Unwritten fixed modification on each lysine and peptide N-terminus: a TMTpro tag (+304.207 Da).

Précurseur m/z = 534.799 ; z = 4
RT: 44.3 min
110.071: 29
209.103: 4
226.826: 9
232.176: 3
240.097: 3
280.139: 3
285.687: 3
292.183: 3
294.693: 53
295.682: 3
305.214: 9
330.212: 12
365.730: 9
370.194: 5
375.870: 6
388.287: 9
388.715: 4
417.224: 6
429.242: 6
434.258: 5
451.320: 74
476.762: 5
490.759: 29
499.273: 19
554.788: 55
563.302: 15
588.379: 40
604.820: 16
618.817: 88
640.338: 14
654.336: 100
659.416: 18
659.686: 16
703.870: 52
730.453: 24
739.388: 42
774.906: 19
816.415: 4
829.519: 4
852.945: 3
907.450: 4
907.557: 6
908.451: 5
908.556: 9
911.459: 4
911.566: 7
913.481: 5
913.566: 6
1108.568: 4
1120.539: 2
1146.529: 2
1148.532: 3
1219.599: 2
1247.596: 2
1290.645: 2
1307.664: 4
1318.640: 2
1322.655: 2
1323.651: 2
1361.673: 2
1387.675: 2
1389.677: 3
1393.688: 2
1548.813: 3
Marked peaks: [(110.071, "imm. H"), (209.103, "internal AH"), (280.139, "internal AAH"), (294.693, "y2²⁺"), (295.682, "b2²⁺"), (305.214, "intact tag"), (330.212, "y3²⁺"), (365.730, "y4²⁺"), (388.715, "b4²⁺"), (417.224, "b5²⁺"), (434.258, "b1"), (451.320, "y1"), (490.759, "b6²⁺"), (554.788, "b7²⁺"), (588.379, "y2"), (618.817, "b8²⁺"), (654.336, "b9²⁺"), (659.416, "y3"), (703.870, "b10²⁺"), (730.453, "y4"), (739.388, "b11²⁺"), (774.906, "b12²⁺"), (816.415, "b5-NH3"), (829.519, "y5"), (1108.568, "b7"), (1219.599, "b8-NH3"), (1290.645, "b9-NH3"), (1307.664, "b9"), (1548.813, "b12")]
Top candidate: ERGEGFQQAVAAHK
Confidence: confident, 99%
Other possibilities: none close
PTMs: only the fixed ones; Formula: C81[13C]14H152N24[15N]4O27; Matched intensity: 77%; Backbone bonds with an ion: 12 of 13; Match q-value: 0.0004; Order not shown by the fragments: G3-E4

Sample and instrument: The proteins were cleaved with trypsin. Mass spectrometer: Orbitrap Fusion Lumos.